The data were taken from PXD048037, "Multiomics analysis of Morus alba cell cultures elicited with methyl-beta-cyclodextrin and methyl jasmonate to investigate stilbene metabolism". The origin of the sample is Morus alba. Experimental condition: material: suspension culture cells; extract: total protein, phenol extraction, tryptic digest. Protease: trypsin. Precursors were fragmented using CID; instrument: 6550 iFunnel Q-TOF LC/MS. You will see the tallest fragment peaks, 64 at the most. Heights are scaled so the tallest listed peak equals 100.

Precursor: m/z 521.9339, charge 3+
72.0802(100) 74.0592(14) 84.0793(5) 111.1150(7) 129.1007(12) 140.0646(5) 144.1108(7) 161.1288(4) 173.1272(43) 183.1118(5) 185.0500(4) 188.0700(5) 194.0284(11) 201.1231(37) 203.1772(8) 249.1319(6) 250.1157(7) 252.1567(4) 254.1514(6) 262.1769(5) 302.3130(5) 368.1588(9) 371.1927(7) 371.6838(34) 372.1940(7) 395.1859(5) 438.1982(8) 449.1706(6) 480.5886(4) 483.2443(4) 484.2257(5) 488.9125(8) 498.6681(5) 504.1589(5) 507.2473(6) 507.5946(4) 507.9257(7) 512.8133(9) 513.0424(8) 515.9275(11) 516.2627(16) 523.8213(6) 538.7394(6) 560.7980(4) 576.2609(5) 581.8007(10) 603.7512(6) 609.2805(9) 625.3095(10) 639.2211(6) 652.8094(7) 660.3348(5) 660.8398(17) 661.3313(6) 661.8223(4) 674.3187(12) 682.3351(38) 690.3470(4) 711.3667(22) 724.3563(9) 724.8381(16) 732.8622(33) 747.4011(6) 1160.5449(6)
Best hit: VTNSEDKTELKEK(carb)
Confidence in the match: 80%
Lower-ranked matches: VTNSEDKTELK(carb)EK, 5%
The site of the modification is ambiguous.
Measured neutral mass: 1562.780 Da
Marked peaks under the best match:
  581.8007 y9(2+)
  682.3351 y11(2+)
  732.8622 y12(2+)
  488.9125 y12(3+)
  201.1231 b2
  183.1118 b2-18
  173.1272 a2
  515.9275 parent-18(3+)
  516.2627 parent-17(3+)
  72.0802 imm V
  74.0592 imm T
  84.0793 imm K-17